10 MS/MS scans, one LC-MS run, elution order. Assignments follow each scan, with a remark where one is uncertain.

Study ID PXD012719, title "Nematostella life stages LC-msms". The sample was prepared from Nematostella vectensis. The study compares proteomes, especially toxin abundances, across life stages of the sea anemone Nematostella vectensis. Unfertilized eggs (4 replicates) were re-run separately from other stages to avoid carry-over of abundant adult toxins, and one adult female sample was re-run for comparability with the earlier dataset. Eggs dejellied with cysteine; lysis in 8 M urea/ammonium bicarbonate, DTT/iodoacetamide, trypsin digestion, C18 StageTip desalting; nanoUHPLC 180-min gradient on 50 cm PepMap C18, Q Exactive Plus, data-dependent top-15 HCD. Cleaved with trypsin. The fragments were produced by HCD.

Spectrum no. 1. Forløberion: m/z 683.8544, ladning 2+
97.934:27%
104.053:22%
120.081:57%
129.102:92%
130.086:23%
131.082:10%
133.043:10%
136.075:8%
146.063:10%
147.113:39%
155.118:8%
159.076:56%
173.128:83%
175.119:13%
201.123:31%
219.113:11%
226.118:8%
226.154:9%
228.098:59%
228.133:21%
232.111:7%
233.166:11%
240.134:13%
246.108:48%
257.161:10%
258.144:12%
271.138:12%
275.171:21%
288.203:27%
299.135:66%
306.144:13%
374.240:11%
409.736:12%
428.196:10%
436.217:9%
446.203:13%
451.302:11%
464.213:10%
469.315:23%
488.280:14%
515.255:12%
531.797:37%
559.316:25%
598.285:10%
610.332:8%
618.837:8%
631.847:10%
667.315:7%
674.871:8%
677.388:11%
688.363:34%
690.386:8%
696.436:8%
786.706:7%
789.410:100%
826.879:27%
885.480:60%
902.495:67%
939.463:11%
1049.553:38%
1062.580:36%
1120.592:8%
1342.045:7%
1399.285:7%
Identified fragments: 147.113 = y1 +K | 275.171 = y2 +Q | 374.240 = y3 +V | 488.280 = y4 +N | 559.316 = y5 +A | 688.363 = y6 +E | 789.410 = y7 +T | 902.495 = y8 +L | 1049.553 = y9 +F | 1120.592 = y10 +A | 159.076 = b2 +TG | 246.108 = b3 +S | 464.213 = b5 +AF | 129.102 = y1-H2O | 130.086 = y1-NH3 | 257.161 = y2-H2O | 258.144 = y2-NH3 | 228.098 = b3-H2O | 299.135 = b4-H2O | 446.203 = b5-H2O | 131.082 = a2 | 436.217 = a5 | 219.113 = int. AF | 228.133 = int. VQ | 306.144 = int. SAF | 120.081 = imm(F)
Candidate sequences:
- TGSAFLTEANVQK at M+1 (confidence 99%)
Modifications: none | Molecular formula: C59H96N16O21 | Organism: Nematostella vectensis

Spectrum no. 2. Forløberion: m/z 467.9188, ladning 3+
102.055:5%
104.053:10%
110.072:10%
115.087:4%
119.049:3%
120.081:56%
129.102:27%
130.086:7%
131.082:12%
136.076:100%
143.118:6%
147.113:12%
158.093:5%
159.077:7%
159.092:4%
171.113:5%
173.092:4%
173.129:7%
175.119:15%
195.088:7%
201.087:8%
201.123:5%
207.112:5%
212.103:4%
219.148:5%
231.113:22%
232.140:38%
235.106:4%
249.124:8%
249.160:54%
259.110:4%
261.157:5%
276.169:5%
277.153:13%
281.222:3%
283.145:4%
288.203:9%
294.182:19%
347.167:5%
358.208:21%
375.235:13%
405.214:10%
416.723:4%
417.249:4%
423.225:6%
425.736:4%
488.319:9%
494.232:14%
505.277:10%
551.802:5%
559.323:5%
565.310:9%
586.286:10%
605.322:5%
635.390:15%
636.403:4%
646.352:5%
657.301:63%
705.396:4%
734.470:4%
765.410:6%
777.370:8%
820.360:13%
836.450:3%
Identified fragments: 147.113 = y1 +K | 261.157 = y2 +N | 131.082 = y2 2+ | 358.208 = y3 +P | 505.277 = y4 +F | 705.396 = y6 +TV | 195.088 = b2 +GH | 565.310 = b6 | 129.102 = y1-H2O | 130.086 = y1-NH3 | 104.053 = imm(M) | 110.072 = imm(H) | 120.081 = imm(F)
Candidate sequences:
- GHVSLAMTVFPNK at M+1 (confidence 75%)
- other (confidence 25%)

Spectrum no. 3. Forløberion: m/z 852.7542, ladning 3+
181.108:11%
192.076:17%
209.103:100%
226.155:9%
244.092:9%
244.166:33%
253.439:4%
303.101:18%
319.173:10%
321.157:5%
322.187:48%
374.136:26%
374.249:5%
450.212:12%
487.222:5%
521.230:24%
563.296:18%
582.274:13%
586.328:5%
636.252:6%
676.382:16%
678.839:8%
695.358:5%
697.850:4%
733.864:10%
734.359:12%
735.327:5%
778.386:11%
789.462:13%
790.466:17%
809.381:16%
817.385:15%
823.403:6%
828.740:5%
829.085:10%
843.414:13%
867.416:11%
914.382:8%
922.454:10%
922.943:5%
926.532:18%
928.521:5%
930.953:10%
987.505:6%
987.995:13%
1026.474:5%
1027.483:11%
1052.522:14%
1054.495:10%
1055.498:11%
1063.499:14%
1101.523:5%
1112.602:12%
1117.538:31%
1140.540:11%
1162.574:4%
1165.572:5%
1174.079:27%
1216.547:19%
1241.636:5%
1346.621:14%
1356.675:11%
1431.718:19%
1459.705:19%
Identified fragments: 521.230 = y3 +WC[+57.0215]R | 636.252 = y4 +D | 735.327 = y5 +V | 1063.499 = y8 +AEK | 1162.574 = y9 +V | 817.385 = y14 2+ | 930.953 = y16 2+ +QV | 987.505 = y17 2+ +I | 1117.538 = y19 2+ +ME | 1174.079 = y20 2+ +I | 828.740 = y21 3+ +H | 209.103 = b2 +AH | 322.187 = b3 +I | 582.274 = b5 +ME | 695.358 = b6 +I | 823.403 = b7 +Q | 922.454 = y16-NH3 2+ | 1165.572 = y20-NH3 2+ | 181.108 = a2
Candidate sequences:
- AHIMEIQVNGGKDVAEKVDWC[+57.0215]R at M+1 (confidence 99%)
Modifications: carbamidomethylation on C21 | Molecular formula: C109H175N33O34S2 | Organism: Nematostella vectensis

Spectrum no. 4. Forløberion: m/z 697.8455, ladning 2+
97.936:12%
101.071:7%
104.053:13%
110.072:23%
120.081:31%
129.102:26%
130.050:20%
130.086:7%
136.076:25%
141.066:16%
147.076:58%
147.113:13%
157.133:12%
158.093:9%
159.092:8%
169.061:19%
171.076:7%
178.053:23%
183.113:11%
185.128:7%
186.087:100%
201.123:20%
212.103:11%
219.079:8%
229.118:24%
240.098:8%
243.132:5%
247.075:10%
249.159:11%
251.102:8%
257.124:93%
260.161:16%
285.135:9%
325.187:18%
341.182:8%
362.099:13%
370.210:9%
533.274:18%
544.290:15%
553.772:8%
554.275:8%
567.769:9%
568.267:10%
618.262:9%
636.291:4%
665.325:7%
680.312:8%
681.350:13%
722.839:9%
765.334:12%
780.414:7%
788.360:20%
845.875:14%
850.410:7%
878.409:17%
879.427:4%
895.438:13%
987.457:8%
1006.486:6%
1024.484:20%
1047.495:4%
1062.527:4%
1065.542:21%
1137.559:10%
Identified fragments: 147.076 = y1 +Q | 260.161 = y2 +I | 544.290 = y4 +HF | 681.350 = y5 +H | 780.414 = y6 +V | 895.438 = y7 +D | 1024.484 = y8 +E | 1137.559 = y9 +L | 186.087 = b2 +AN | 257.124 = b3 +A | 370.210 = b4 +L | 850.410 = b8 | 987.457 = b9 +H | 567.769 = b10 2+ +F | 130.050 = y1-NH3 | 243.132 = y2-NH3 | 878.409 = y7-NH3 | 1006.486 = y8-H2O | 169.061 = b2-NH3 | 240.098 = b3-NH3 | 158.093 = a2 | 157.133 = int. AL-CO | 185.128 = int. AL | 285.135 = int. HF | 101.071 = imm(Q) | 110.072 = imm(H) | 120.081 = imm(F) | 568.267 = b10 2+ 13C
Candidate sequences:
- ANALEDVHHFIQ at M+1 (confidence 99%)
Modifications: none | Molecular formula: C62H92N18O19 | Organism: Nematostella vectensis

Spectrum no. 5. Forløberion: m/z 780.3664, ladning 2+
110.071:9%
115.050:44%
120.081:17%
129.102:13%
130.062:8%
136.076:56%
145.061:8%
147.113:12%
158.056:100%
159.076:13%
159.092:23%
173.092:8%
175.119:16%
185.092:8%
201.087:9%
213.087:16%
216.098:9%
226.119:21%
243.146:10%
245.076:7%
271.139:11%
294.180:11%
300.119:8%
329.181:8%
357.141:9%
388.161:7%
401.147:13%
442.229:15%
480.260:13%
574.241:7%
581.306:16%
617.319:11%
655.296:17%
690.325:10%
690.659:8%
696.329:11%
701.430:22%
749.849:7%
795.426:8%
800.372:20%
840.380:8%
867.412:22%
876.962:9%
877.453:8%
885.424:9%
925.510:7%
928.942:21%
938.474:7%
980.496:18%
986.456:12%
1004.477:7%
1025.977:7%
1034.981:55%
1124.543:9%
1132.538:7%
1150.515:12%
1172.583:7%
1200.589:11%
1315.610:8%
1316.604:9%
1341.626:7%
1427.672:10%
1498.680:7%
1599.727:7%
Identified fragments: 147.113 = y1 +K | 294.180 = y2 +F | 480.260 = y3 +W | 617.319 = y4 +H | 867.412 = y6 +SY | 980.496 = y7 +I | 1200.589 = y9 +GY | 1315.610 = y10 +D | 145.061 = b2 +GS | 129.102 = y1-H2O | 226.119 = b3-H2O | 388.161 = int. SYH | 574.241 = int. SYHW | 110.071 = imm(H) | 120.081 = imm(F) | 136.076 = imm(Y) | 159.092 = imm(W) | 1316.604 = y10 13C
Candidate sequences:
- GSVDGYISYHWFK at M+1 (confidence 99%)
Modifications: none | Molecular formula: C75H99N17O20 | Organism: Nematostella vectensis

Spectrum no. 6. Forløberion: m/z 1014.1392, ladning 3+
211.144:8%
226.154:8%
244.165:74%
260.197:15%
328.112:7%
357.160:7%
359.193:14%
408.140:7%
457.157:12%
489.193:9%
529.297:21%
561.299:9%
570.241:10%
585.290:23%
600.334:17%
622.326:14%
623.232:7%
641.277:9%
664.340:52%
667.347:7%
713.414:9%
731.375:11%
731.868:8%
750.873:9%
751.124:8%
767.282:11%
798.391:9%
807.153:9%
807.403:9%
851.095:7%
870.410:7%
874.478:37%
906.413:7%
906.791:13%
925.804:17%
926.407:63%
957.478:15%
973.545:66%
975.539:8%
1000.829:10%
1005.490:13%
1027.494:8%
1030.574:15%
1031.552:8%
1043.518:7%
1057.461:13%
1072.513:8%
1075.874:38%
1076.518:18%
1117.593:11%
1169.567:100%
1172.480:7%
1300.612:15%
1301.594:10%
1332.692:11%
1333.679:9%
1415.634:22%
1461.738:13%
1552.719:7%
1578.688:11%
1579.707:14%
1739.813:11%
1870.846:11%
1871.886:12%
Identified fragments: 244.165 = y2 +PK | 359.193 = y3 +D | 529.297 = y5 +GL | 600.334 = y6 +A | 713.414 = y7 +L | 957.478 = y9 +DE | 1072.513 = y10 +D | 1169.567 = y11 +P | 585.290 = y11 2+ | 1300.612 = y12 +M | 1415.634 = y13 +D | 1578.688 = y14 +Y | 664.340 = b6 | 874.478 = b8 +PL | 973.545 = b9 +V | 1030.574 = b10 +G | 1117.593 = b11 +S | 1332.692 = b14 +SGA | 1461.738 = b15 +E | 731.375 = b15 2+ | 1739.813 = b17 +YD | 870.410 = b17 2+ | 1870.846 = b18 +M | 226.154 = y2-H2O | 622.326 = b13-H2O 2+ | 211.144 = int. PL | 328.112 = int. PDD | 408.140 = int. EYD | 457.157 = int. PDDE | 570.241 = int. PDDEL | 641.277 = int. PDDELA
Candidate sequences:
- VLQHGEPLVGSSGAEYDMPDDELAGLDPK at M+1 (confidence 90%)
Modifications: none | Molecular formula: C131H203N33O48S | Organism: Nematostella vectensis

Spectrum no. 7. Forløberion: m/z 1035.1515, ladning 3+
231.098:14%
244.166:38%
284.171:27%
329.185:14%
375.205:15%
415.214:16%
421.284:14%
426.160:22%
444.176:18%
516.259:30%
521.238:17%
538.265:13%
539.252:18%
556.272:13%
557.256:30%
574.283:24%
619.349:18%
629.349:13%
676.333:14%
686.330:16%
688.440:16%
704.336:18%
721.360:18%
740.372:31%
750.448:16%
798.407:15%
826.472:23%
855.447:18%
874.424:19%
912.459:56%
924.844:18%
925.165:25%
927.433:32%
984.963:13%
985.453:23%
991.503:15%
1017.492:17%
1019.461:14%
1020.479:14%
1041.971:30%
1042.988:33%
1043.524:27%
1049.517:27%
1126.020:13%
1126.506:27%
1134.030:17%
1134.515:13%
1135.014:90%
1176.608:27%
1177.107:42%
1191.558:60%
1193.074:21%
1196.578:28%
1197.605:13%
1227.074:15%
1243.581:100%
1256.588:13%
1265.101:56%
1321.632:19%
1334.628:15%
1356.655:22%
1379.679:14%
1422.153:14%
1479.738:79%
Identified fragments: 284.171 = y2 +HK | 415.214 = y3 +M | 516.259 = y4 +T | 629.349 = y5 +I | 855.447 = y7 +PE | 912.459 = y8 +G | 1049.517 = y9 +H | 1196.578 = y10 +F | 1479.738 = y13 +PSV | 740.372 = y13 2+ | 927.433 = y16 2+ +MNE | 984.963 = y17 2+ +D | 1041.971 = y18 2+ +N | 1135.014 = y19 2+ +W | 1191.558 = y20 2+ +I | 1265.101 = y21 2+ +F | 1321.632 = y22 2+ +L | 574.283 = b6 | 721.360 = b7 +F | 1126.020 = y19-H2O 2+ | 1126.506 = y19-NH3 2+ | 1256.588 = y21-NH3 2+ | 444.176 = b5-NH3 | 556.272 = b6-H2O | 557.256 = b6-NH3 | 704.336 = b7-NH3 | 329.185 = int. TNL | 375.205 = int. NLF
Candidate sequences:
- GSTTNLFIWNDMNEPSVFHGPEITMHK at M+1 (confidence 99%)
Modifications: none | Molecular formula: C138H204N36O42S2 | Organism: Nematostella vectensis

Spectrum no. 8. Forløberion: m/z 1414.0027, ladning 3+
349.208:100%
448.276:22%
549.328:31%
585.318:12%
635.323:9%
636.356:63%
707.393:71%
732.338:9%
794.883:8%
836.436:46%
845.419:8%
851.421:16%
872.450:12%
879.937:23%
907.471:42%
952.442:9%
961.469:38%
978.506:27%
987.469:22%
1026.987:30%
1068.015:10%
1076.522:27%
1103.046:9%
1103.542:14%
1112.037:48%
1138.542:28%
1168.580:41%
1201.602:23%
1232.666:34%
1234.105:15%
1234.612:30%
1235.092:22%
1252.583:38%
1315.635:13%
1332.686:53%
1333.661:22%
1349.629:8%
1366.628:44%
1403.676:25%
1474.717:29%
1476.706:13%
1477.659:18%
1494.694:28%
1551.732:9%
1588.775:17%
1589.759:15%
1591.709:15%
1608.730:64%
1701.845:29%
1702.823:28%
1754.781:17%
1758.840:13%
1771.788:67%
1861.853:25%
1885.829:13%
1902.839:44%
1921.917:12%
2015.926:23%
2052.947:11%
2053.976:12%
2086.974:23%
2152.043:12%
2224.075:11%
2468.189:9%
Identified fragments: 349.208 = y3 +TTK | 448.276 = y4 +V | 549.328 = y5 +T | 636.356 = y6 +S | 707.393 = y7 +A | 836.436 = y8 +E | 907.471 = y9 +A | 978.506 = y10 +A | 1138.542 = y11 +C[+57.0215] | 1252.583 = y12 +N | 1366.628 = y13 +N | 1494.694 = y14 +Q | 1608.730 = y15 +N | 1771.788 = y16 +Y | 1902.839 = y17 +M | 2015.926 = y18 +L | 2086.974 = y19 +A | 585.318 = b5 | 872.450 = b7 +TW | 987.469 = b8 +D | 1201.602 = b10 +TL | 1403.676 = b12 +MA | 1474.717 = b13 +A | 1588.775 = b14 +N | 794.883 = b14 2+ | 1701.845 = b15 +L | 851.421 = b15 2+ | 879.937 = b16 2+ +G | 1921.917 = b17 +Y | 961.469 = b17 2+ | 2052.947 = b18 +M | 1026.987 = b18 2+ | 2152.043 = b19 +V | 1076.522 = b19 2+ | 1112.037 = b20 2+ +A | 1168.580 = b21 2+ +L | 1234.105 = b22 2+ +M | 1315.635 = b23 2+ +Y | 1477.659 = y14-NH3 | 1591.709 = y15-NH3 | 1754.781 = y16-NH3 | 1885.829 = y17-NH3 | 1068.015 = b19-NH3 2+ | 1103.046 = b20-H2O 2+ | 1103.542 = b20-NH3 2+ | 1234.612 = b22 2+ 13C
Candidate sequences:
- YKGHVTWDTLMAANLGYMVALMYNQNNC[+57.0215]AAEASTVTTK at M+2 (confidence 99%)
Modifications: carbamidomethylation on C28 | Molecular formula: C184H285N49O58S4

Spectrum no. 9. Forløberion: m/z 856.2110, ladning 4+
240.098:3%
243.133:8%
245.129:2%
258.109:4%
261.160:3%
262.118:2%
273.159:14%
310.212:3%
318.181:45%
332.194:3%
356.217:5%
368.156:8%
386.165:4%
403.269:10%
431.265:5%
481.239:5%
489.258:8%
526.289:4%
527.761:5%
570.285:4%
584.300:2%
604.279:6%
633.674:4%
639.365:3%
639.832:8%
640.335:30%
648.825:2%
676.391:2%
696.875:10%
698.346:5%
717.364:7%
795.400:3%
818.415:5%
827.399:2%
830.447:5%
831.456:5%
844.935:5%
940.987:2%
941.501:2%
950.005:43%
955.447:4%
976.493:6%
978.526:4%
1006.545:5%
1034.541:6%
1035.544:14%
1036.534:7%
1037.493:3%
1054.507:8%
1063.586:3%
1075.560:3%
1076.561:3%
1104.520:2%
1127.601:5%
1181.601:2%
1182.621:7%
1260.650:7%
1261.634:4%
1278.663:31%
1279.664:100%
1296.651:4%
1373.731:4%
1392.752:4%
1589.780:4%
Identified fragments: 403.269 = y3 +KQK | 976.493 = y8 | 1075.560 = y9 +V | 1260.650 = y11 +NA | 1373.731 = y12 +I | 1589.780 = y14 +SE | 795.400 = y14 2+ | 844.935 = y15 2+ +V | 950.005 = y17 2+ +PL | 633.674 = y17 3+ | 1006.545 = y18 2+ +L | 1127.601 = y20 2+ +EL | 258.109 = b2 +EQ | 386.165 = b3 +Q | 570.285 = b5 +LA | 698.346 = b6 +Q | 827.399 = b7 +E | 955.447 = b8 +Q | 1054.507 = b9 +V | 1296.651 = b11 +LE | 940.987 = y17-H2O 2+ | 941.501 = y17-NH3 2+ | 240.098 = b2-H2O | 368.156 = b3-H2O | 481.239 = b4-H2O | 1037.493 = b9-NH3 | 310.212 = int. PLV | 356.217 = int. LEL | 526.289 = int. PLVSE | 639.365 = int. PLVSEI | 1076.561 = y9 13C
Candidate sequences:
- EQQLAQEQVLELLPLVSEINAVSEELDKQK at M+1 (confidence 99%)
Modifications: none | Molecular formula: C149H250N38O53 | Organism: Nematostella vectensis

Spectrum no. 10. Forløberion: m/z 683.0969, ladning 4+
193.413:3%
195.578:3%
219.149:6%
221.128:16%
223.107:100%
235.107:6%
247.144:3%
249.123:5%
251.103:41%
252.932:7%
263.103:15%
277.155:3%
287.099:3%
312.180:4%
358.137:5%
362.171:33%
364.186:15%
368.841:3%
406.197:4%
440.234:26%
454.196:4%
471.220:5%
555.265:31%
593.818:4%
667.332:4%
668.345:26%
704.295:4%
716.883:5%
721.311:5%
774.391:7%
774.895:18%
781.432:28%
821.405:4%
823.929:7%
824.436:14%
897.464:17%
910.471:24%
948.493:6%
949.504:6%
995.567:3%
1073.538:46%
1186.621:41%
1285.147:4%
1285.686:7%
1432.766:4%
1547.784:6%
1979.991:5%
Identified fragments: 312.180 = y2 +HR | 440.234 = y3 +Q | 555.265 = y4 +D | 668.345 = y5 +L | 781.432 = y6 +L | 910.471 = y7 +E | 1073.538 = y8 +Y | 1186.621 = y9 +L | 593.818 = y9 2+ | 1285.686 = y10 +V | 1432.766 = y11 +F | 716.883 = y11 2+ | 1547.784 = y12 +D | 774.391 = y12 2+ | 823.929 = y13 2+ +V | 897.464 = y14 2+ +F | 251.103 = b2 +SY | 364.186 = b3 +L | 721.311 = b7 | 704.295 = b7-NH3 | 223.107 = a2 | 219.149 = int. FV-CO | 221.128 = int. TF-CO | 235.107 = int. DF-CO | 247.144 = int. FV | 249.123 = int. TF | 263.103 = int. DF | 277.155 = int. YL | 287.099 = int. GDN | 358.137 = int. AGDN | 362.171 = int. FVD | 406.197 = int. LYE | 774.895 = y12 2+ 13C | 824.436 = y13 2+ 13C
Candidate sequences:
- SYLAGDNLTFVDFVLYELLDQHR at M+1 (confidence 99%)
Modifications: none | Molecular formula: C126H186N30O38 | Organism: Nematostella vectensis